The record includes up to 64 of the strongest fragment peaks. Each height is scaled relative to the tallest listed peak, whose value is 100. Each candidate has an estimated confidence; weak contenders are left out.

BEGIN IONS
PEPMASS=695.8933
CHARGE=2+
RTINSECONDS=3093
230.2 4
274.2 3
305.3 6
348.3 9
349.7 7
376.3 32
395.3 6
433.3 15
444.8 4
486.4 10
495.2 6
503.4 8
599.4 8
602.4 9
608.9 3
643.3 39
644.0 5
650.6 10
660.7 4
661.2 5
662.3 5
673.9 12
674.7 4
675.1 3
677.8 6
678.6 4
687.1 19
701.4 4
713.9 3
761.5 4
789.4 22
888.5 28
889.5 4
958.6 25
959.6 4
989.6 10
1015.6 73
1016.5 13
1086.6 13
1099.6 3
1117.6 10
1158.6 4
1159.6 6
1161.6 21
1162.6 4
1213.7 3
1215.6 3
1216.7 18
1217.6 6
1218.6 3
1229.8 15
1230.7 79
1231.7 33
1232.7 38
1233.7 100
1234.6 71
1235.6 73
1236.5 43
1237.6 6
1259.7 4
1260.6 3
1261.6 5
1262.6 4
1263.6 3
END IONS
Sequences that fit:
1. [+304.2071]-AGPC[+57.0215]VVTQVR, almost certain
Formula: C53[13C]7H104N16[15N]2O17S
Share of listed intensity explained: 33%
Bonds covered: 8 of 9
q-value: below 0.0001
Neutral mass: 1389.772 Da
Order not shown by the fragments: P3-C4
Interpreted peaks: 274.2 is y2 | 503.4 is y4 | 602.4 is y5 | 701.4 is y6 | 958.6 is y8 | 1015.6 is y9 | 376.3 is b1 | 433.3 is b2 | 789.4 is b5 | 888.5 is b6 | 989.6 is b7 | 1117.6 is b8 | 1216.7 is b9 | 486.4 is y4-NH3 | 1099.6 is b8-H2O | 348.3 is a1 | 761.5 is a5 | 687.1 is precursor-H2O²⁺ | 889.5 is b6 13C | 959.6 is y8 13C | 1016.5 is y9 13C | 1217.6 is b9 13C

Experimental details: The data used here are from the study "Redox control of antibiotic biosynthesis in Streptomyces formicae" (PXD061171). The sample was sourced from Streptomyces formicae. The proteins were cleaved with trypsin. For these measurements the instrument was Orbitrap Eclipse and fragmentation was done by CID. Fragments were measured at unit resolution, so match them within 0.5 m/z.